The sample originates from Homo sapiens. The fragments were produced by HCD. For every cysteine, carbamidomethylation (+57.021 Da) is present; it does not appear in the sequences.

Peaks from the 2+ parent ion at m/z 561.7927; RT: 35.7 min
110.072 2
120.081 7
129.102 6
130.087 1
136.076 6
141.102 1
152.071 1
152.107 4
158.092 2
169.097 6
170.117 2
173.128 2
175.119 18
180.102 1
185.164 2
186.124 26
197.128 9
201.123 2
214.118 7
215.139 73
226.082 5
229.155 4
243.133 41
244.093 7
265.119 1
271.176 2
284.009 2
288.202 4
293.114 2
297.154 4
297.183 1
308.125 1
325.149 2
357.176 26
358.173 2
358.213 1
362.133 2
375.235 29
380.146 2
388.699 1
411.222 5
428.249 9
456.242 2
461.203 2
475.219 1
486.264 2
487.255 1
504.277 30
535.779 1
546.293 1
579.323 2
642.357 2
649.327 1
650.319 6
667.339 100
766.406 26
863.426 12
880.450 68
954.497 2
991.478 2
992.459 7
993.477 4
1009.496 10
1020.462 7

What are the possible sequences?
LENVYESIR
ID confidence: very strong

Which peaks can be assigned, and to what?
175.12: y(1) | 288.20: y(2) | 375.24: y(3) | 504.28: y(4) | 667.34: y(5) | 766.41: y(6) | 880.45: y(7) | 1009.50: y(8) | 243.13: b(2) | 357.18: b(3) | 456.24: b(4) | 158.09: y(1)-NH3 | 271.18: y(2)-NH3 | 486.26: y(4)-H2O | 487.26: y(4)-NH3 | 649.33: y(5)-H2O | 650.32: y(5)-NH3 | 863.43: y(7)-NH3 | 991.48: y(8)-H2O | 992.46: y(8)-NH3 | 215.14: a(2) | 428.25: a(4) | 173.13: internal-SI-CO | 186.12: internal-NV-CO | 201.12: internal-SI | 214.12: internal-NV | 226.08: internal-EN-H2O | 244.09: internal-EN | 265.12: internal-YE-CO | 293.11: internal-YE | 362.13: internal-YES-H2O | 380.15: internal-YES | 136.08: Y immonium

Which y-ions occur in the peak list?
y1, y2, y3, y4, y5, y6, y7 and y8.

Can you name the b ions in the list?
b2, b3 and b4.

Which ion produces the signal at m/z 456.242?
m/z 456.242: b(4), the first 4 residues (LENV), charge 1+.